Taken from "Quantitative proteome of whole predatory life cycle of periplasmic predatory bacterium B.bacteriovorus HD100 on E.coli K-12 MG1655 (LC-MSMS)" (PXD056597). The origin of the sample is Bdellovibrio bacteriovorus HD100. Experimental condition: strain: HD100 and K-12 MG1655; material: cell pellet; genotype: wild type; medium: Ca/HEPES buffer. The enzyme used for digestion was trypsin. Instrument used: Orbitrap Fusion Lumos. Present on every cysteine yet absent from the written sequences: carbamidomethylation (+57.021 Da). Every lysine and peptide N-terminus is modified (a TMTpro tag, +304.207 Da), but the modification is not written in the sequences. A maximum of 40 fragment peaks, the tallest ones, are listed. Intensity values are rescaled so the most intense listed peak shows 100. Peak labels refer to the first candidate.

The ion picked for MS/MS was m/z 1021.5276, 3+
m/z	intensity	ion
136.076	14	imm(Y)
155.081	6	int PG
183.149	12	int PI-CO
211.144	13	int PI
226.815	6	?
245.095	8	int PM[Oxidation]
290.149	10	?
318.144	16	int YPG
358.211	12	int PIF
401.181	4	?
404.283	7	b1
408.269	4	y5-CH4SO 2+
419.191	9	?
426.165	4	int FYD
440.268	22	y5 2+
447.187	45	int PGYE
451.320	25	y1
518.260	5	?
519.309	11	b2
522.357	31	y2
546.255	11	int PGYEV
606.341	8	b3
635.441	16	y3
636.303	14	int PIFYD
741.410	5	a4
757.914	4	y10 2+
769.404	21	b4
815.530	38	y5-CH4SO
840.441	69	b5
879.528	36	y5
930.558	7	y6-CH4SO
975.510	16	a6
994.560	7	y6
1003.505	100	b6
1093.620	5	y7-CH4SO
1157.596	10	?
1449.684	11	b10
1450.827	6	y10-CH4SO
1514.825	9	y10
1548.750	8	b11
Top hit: VDSYAYPGYEVPIFYDPM[Oxidation]IAK [high]
Mods: oxidation on M18; Calculated monoisotopic mass: 3061.5644 Da; Precursor mass error: -1.1 ppm; Matched intensity: 93%; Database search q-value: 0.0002; Protein match: Pyruvate carboxylase (Bd3861, Q6MGR3); Position in protein: 370-390; Protein's organism: Bdellovibrio bacteriovorus; Observed mass: 3061.561 Da; Residues the ladder does not order: P7-E10, P12-Y15, P17-M18